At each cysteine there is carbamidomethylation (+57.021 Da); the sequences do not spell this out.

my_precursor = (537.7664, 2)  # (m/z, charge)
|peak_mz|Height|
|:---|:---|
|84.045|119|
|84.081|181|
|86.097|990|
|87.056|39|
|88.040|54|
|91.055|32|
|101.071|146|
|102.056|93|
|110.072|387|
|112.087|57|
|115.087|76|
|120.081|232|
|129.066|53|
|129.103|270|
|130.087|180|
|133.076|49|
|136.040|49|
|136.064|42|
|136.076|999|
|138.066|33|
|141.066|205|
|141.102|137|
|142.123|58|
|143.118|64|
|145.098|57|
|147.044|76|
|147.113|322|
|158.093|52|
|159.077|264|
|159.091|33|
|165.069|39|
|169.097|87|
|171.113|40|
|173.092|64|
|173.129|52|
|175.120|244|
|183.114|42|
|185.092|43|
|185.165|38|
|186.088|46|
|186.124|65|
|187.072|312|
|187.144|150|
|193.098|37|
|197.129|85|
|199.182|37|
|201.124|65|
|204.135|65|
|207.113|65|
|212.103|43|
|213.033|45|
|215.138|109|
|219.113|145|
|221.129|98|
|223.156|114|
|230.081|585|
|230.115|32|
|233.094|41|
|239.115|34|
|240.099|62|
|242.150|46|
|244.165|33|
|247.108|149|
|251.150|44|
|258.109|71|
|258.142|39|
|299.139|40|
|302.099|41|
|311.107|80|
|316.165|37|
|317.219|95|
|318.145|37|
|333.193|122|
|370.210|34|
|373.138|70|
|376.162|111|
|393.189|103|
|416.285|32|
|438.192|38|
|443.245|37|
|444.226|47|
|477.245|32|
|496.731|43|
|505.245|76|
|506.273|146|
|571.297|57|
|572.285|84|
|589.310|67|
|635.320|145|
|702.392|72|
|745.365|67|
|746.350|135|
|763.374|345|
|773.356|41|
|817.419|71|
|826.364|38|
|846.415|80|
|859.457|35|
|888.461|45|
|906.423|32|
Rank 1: AN[Deamidated]ADIQQWK (99%)
PTMs: deamidation on N2 | Explained intensity: 34% | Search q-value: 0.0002 | Organism: Caenorhabditis elegans | Observed mass: 1073.518 Da
Peak annotations: 84.045 [imm Q-NH3]; 84.081 [imm K-NH3]; 86.097 [imm L/I]; 88.040 [imm D]; 101.071 [imm Q]; 129.103 [y1-H2O+]; 130.087 [y1-NH3+]; 147.113 [y1+]; 159.077 [a2+]; 159.091 [imm W]; 187.072 [b2+]; 230.115 [a3+]; 240.099 [b3-H2O+]; 258.109 [b3+]; 302.099 [N[Deamidated]AD internal]; 316.165 [y2-NH3+]; 333.193 [y2+]; 370.210 [IQQ internal]; 373.138 [b4+]; 444.226 [y3-NH3+]; 571.297 [y4-H2O+]; 572.285 [y4-NH3+]; 589.310 [y4+]; 702.392 [y5+]; 817.419 [y6+]; 888.461 [y7+]

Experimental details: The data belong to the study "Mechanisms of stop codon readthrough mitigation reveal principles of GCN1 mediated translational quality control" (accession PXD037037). Species listed for the study: Caenorhabditis elegans and Homo sapiens. Digestion of the proteins employed trypsin. Setup: Q Exactive HF, HCD.